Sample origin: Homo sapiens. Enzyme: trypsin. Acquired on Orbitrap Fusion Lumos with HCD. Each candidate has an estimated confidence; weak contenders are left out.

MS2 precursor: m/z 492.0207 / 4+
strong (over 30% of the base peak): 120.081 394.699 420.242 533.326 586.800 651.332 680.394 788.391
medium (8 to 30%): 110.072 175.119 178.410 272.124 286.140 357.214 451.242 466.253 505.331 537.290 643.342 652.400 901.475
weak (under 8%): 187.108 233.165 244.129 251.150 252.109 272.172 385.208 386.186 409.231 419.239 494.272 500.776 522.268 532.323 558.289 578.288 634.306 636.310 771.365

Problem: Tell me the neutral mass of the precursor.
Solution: 1964.054 Da, where the mass equals 4 times (m/z − 1.00728).

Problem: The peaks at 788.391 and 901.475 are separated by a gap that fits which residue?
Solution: Observed difference: 113.084. Matching residue: leucine or isoleucine (L/I). Residue mass: 113.084.

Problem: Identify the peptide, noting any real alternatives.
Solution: (tmtpro)-DLFIGDVIHNAGPHR
How sure: 0.99

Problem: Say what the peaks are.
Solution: immonium H (110.072), immonium F (120.081), y1 (175.119), internal IH (251.150), internal HN (252.109), internal GDV (272.124), internal IGD (286.140), internal IGDV (385.208), y7-NH3(2+) (386.186), y7(2+) (394.699), y3 (409.231), b1 (420.242), y8(2+) (451.242), y4 (466.253), y9(2+) (500.776), a2 (505.331), b2 (533.326), y5 (537.290), y10(2+) (558.289), y11-NH3(2+) (578.288), y11(2+) (586.800), y6-NH3 (634.306), y12(2+) (643.342), y6 (651.332), a3 (652.400), b3 (680.394), y7-NH3 (771.365), y7 (788.391), y8 (901.475)

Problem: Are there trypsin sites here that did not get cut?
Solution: Count: 0.

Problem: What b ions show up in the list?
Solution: b1, b2 and b3.

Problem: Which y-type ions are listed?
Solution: y1, y3, y4, y5, y6, y7, y8, y9, y10, y11 and y12.

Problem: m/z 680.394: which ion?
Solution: m/z 680.394 is labelled b3, which refers to the first 3 residues (DLF), charge 1+.